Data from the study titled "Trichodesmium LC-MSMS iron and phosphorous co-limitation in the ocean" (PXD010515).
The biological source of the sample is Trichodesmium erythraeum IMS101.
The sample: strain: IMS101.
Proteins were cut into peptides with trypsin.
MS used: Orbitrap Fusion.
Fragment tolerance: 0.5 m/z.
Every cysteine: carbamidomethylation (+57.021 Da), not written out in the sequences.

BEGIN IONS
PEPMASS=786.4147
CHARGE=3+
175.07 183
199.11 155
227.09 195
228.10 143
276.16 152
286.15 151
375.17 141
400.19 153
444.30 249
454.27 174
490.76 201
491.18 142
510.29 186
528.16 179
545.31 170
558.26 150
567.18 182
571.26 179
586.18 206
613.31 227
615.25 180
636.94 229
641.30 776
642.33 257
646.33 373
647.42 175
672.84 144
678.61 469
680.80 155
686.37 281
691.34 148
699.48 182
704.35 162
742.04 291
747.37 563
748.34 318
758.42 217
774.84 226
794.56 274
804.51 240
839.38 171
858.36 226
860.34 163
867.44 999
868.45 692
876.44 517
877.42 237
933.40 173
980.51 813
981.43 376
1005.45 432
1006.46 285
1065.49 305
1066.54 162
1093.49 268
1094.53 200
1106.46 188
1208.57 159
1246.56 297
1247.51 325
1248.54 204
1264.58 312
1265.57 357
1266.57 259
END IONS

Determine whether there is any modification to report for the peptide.
No, there is none to report.

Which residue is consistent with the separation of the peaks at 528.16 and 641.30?
Gap of 113.14 observed, consistent with residue mass 113.08 for leucine or isoleucine (L/I).

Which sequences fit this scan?
#1 RQDQLPELIGTTEETTTGIVR (prob. 0.99)

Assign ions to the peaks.
867.44: b7
980.51: b8
641.30: b5
868.45: b7 M+1
747.37: y7
876.44: y8
1005.45: y9
981.43: b8 M+1
646.33: y6
748.34: y7 M+1
1264.58: y12
1246.56: y12-H2O
1006.46: y9 M+1
1093.49: b9
642.33: b5 M+1
444.30: y4
877.42: y8 M+1
613.31: a5
490.76: b8++
1094.53: b9 M+1
1106.46: y10
510.29: b4-H2O
175.07: y1
528.16: b4
647.42: y6 M+1
839.38: a7
545.31: y5
400.19: b3